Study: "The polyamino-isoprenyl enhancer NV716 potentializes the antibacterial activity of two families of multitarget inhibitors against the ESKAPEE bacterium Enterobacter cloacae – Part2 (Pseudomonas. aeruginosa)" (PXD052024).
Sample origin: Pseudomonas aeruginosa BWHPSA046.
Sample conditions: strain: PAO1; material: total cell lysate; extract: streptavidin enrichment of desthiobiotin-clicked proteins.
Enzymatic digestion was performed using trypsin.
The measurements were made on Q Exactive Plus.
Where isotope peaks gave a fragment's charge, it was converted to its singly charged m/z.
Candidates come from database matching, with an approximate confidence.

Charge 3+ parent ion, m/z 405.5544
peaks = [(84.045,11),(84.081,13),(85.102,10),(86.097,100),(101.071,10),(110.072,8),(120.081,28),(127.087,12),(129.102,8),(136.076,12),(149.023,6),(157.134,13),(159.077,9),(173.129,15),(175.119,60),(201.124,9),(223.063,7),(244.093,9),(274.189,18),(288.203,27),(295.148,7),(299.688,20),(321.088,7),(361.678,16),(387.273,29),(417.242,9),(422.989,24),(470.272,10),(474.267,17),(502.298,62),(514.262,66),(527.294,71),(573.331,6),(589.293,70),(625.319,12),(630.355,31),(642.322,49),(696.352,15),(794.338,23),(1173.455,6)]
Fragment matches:
175.119	y1
274.189	y2
387.273	y3
502.298	y4
573.331	y5
630.355	y6
514.262	b4
642.322	b6
127.087	b2-NH3 2+
244.093	int. DAG
84.045	imm(E-H2O)
86.097	imm(L/I)
Ranking: {"RLEDAGADIVR": "near certain, 99%"}
Elemental formula: C50H87N17O18; Bonds covered: 7 of 10; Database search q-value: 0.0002; Source protein: 4-hydroxy-3-methylbut-2-en-1-yl diphosphate synthase (flavodoxin) (ispG, Q9HXJ4); Position in protein: 52-62; Taxon: Pseudomonas aeruginosa; Neutral mass: 1213.641 Da